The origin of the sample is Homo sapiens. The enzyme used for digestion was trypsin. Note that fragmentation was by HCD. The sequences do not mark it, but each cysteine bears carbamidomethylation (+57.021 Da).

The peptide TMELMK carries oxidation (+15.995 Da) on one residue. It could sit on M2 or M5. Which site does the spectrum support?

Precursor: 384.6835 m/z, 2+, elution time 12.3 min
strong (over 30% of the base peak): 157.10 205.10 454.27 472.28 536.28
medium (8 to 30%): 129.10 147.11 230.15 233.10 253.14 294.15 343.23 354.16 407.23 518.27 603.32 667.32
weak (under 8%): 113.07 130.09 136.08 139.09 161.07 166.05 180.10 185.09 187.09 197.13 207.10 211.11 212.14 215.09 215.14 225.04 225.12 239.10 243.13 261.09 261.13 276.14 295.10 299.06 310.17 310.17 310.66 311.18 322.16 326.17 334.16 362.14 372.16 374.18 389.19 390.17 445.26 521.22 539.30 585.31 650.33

Localized to M5: TMELM[Oxidation]K. Fits M5, not M2: y2 at 294.15, y3 at 407.23 and y4 at 536.28.

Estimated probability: 90%
Peak assignments: 129.10 = y1-18 | 130.09 = y1-17 | 147.11 = y1 | 205.10 = a2 | 215.09 = b2-18 | 215.14 = EL-28 internal | 225.12 = EL-18 internal | 230.15 = y2-64 | 233.10 = b2 | 243.13 = EL internal | 261.09 = ME internal | 261.13 = LM[Oxidation] internal | 276.14 = y2-18 | 294.15 = y2 | 334.16 = y5^2 | 343.23 = y3-64 | 362.14 = b3 | 372.16 = ELM[Oxidation]-18 internal | 374.18 = MEL internal | 390.17 = ELM[Oxidation] internal | 407.23 = y3 | 472.28 = y4-64 | 518.27 = y4-18 | 536.28 = y4 | 603.32 = y5-64 | 667.32 = y5